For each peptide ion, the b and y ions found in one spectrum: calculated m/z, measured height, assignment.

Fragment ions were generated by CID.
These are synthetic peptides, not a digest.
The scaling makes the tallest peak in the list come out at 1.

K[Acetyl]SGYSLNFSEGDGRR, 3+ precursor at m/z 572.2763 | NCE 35
194.624:0.02 y3²⁺
239.618:0.01 b4²⁺
258.145:0.05 b2
280.649:0.01 y5²⁺
315.166:0.02 b3
388.242:0.02 y3
478.230:0.02 b4
519.242:0.02 y9²⁺
560.290:0.06 y5
619.300:0.18 y11²⁺
700.831:0.07 y12²⁺
729.342:1.00 y13²⁺
772.858:0.42 y14²⁺

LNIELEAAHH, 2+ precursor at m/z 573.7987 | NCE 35
228.134:0.53 b2
293.136:0.07 y2
339.172:0.02 y6²⁺
341.218:0.20 b3
364.173:0.13 y3
403.693:0.02 y7²⁺
435.210:0.44 y4
460.235:0.60 y8²⁺
470.261:0.26 b4
496.264:0.03 b9²⁺
517.257:0.38 y9²⁺
564.253:0.94 y5
583.345:0.05 b5
677.337:0.84 y6
712.388:0.09 b6
783.425:0.07 b7
806.379:1.00 y7
854.462:0.06 b8
919.463:0.61 y8
991.521:0.23 b9
1033.506:0.02 y9

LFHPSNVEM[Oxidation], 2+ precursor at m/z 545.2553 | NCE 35
166.053:0.21 y1
261.160:0.02 b2
295.096:0.18 y2
394.164:0.08 y3
398.219:0.34 b3
462.732:0.10 b8²⁺
495.271:0.02 b4
508.207:0.03 y4
582.303:0.04 b5
692.292:0.28 y6
696.346:0.13 b6
795.415:0.64 b7
829.351:0.04 y7
924.457:1.00 b8

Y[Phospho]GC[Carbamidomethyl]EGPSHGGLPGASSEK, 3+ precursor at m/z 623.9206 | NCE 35
289.643:0.03 y6²⁺
301.058:0.04 b2
338.169:0.73 y7²⁺
363.187:0.02 y3
394.711:0.02 y8²⁺
450.219:0.03 y4
451.733:0.01 y10²⁺
461.089:0.29 b3
484.652:0.02 b8²⁺
513.163:0.01 b9²⁺
520.262:0.06 y11²⁺
521.257:0.05 y5
541.674:0.05 b10²⁺
563.778:0.03 y12²⁺
578.278:0.15 y6
590.132:0.29 b4
598.216:1.00 b11²⁺
612.304:0.38 y13²⁺
640.815:0.79 y14²⁺
647.153:0.11 b5
675.331:0.94 y7
705.336:0.60 y15²⁺
710.771:0.05 b14²⁺
785.352:0.17 y16²⁺
788.415:0.03 y8
813.862:0.13 y17²⁺
831.238:0.01 b7
845.436:0.04 y9
862.325:0.02 b17²⁺
902.458:0.05 y10
1082.340:0.04 b10
1195.424:0.31 b11

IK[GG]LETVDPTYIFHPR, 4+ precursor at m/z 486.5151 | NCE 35
272.172:0.02 y2
344.187:0.39 y8³⁺
350.205:0.03 b5²⁺
356.229:0.04 b2
382.529:0.38 y9³⁺
399.740:0.31 b6²⁺
409.231:0.02 y3
415.552:0.10 y10³⁺
416.727:0.01 y6²⁺
449.235:0.04 y11³⁺
457.253:0.42 b7²⁺
467.251:0.07 y7²⁺
469.313:0.04 b3
515.777:0.56 y8²⁺
529.944:0.04 y13³⁺
556.299:0.02 y4
557.963:0.03 b13³⁺
573.291:1.00 y9²⁺
598.356:0.05 b4
610.656:0.02 y14³⁺
622.825:0.11 y10²⁺
673.349:0.04 y11²⁺
699.404:0.14 b5
798.472:0.06 b6
913.499:0.03 b7

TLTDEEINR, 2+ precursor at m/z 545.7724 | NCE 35
175.119:0.04 y1
215.139:0.18 b2
289.162:0.07 y2
316.187:0.05 b3
402.246:0.09 y3
431.214:0.05 b4
438.707:0.16 y7²⁺
495.249:0.03 y8²⁺
531.289:0.08 y4
560.256:0.02 b5
660.331:0.11 y5
689.299:0.04 b6
775.358:0.17 y6
802.383:0.04 b7
876.406:1.00 y7
916.426:0.03 b8

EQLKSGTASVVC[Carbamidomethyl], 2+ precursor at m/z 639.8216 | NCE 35
179.048:0.01 y1
258.108:0.08 b2
278.117:1.00 y2
322.174:0.02 b6²⁺
371.193:0.14 b3
372.698:0.01 b7²⁺
377.185:0.19 y3
408.217:0.02 b8²⁺
454.729:0.04 y9²⁺
464.217:0.61 y4
499.287:0.11 b4
501.267:0.43 b10²⁺
511.271:0.15 y10²⁺
535.254:0.18 y5
550.801:0.80 b11²⁺
575.300:0.23 y11²⁺
586.320:0.17 b5
693.324:0.11 y7
744.389:0.10 b7
780.356:0.60 y8
815.426:0.36 b8
902.458:0.15 b9
908.451:0.40 y9
1001.526:0.88 b10
1021.535:0.23 y10
1100.595:0.96 b11

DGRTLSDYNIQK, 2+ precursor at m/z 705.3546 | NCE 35
275.171:0.08 y2
329.157:0.03 b3
388.255:0.06 y3
390.698:0.02 y6²⁺
430.204:0.03 b4
454.709:0.03 b8²⁺
502.298:0.09 y4
511.731:0.13 b9²⁺
543.289:0.09 b5
568.273:0.11 b10²⁺
619.330:0.03 y10²⁺
630.321:0.20 b6
632.302:0.04 b11²⁺
647.841:1.00 y11²⁺
665.362:0.75 y5
745.348:0.99 b7
780.389:0.05 y6
867.421:0.10 y7
908.411:0.19 b8
980.505:0.04 y8
1022.454:0.49 b9
1081.552:0.07 y9
1135.538:0.56 b10
1263.596:0.33 b11